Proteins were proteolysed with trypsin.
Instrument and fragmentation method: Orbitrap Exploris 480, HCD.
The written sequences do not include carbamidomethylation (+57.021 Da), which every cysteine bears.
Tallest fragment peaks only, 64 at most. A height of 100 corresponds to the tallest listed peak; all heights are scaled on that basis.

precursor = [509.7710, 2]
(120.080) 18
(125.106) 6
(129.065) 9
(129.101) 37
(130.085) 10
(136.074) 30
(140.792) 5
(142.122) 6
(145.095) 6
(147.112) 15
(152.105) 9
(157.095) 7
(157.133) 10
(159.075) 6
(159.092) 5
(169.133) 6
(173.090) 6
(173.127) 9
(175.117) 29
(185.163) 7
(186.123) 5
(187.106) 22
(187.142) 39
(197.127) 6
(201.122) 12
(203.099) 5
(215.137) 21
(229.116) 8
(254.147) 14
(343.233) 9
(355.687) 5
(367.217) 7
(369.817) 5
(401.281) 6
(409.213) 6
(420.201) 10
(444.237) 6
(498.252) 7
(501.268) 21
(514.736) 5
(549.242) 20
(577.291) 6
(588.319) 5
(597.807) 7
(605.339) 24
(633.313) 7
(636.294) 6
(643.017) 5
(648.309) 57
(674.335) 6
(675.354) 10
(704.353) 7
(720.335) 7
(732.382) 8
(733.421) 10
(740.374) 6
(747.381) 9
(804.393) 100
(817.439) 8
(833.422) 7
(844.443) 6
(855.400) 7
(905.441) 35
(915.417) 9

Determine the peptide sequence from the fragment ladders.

The precursor m/z of 509.7710 at charge 2+ translates to a neutral mass of 1017.527 Da.

y ions read from the C-terminal end; the starting point is water plus a proton (19.018):
y1 175.117: +156.099 = R
y3 420.201: +245.084 = perhaps M + N (order unknown)
y4 549.242: +129.041 = E
y5 648.309: +99.067 = V
y6 747.381: +99.072 = V
y7 804.393: +57.012 = G
y8 905.441: +101.048 = T
From the last y ion to the intact peptide (MH+): 113.09 = L/I

The steps fix LTGVVE<gap 245.084>R, where a mass stands for residues that they leave open. L = Leu or Ile.

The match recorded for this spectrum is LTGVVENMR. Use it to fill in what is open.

NM weighs 245.083, for the gap of 245.084.
Whole peptide: calculated 1017.528 Da, measured 1017.527.

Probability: 99%
Fragment ions: 129.101 [internal GV-CO], 157.095 [internal GV], 159.075 [internal TG], 175.117 [y(1)], 187.142 [a(2)], 197.127 [b(2)-H2O], 201.122 [internal VE-CO], 215.137 [b(2)], 229.116 [internal VE], 254.147 [b(3)-H2O], 420.201 [y(3)], 549.242 [y(4)], 648.309 [y(5)], 747.381 [y(6)], 804.393 [y(7)], 905.441 [y(8)]